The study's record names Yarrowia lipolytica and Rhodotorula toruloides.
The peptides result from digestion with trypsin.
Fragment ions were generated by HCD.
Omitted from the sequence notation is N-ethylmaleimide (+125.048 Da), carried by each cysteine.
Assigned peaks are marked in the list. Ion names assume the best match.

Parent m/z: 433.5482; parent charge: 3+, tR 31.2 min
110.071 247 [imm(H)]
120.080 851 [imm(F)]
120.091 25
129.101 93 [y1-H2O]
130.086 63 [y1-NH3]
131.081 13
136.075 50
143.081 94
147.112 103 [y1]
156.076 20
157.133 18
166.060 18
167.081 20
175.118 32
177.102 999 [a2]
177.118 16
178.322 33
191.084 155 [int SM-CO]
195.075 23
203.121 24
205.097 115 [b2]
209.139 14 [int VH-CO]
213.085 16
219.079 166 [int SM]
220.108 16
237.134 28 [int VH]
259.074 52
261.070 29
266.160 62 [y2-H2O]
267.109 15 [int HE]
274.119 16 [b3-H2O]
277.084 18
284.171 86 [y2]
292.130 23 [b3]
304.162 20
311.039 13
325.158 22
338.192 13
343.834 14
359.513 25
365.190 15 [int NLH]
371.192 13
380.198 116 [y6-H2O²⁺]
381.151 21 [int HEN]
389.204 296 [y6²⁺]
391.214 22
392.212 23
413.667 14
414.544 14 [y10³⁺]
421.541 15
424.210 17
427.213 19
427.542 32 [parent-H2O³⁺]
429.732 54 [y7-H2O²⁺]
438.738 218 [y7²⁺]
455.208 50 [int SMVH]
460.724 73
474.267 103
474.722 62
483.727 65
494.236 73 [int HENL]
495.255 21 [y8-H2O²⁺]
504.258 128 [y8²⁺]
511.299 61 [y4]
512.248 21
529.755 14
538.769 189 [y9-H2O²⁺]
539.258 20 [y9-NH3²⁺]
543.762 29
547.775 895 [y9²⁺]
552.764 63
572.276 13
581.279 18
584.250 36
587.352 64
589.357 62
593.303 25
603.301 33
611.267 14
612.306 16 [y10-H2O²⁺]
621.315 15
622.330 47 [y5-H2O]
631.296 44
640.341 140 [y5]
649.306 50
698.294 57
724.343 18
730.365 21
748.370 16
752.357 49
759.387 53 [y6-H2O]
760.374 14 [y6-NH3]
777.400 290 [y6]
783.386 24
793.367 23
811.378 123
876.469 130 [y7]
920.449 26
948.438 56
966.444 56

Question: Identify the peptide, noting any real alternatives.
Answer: {"GFSMVHENLHK": 0.99}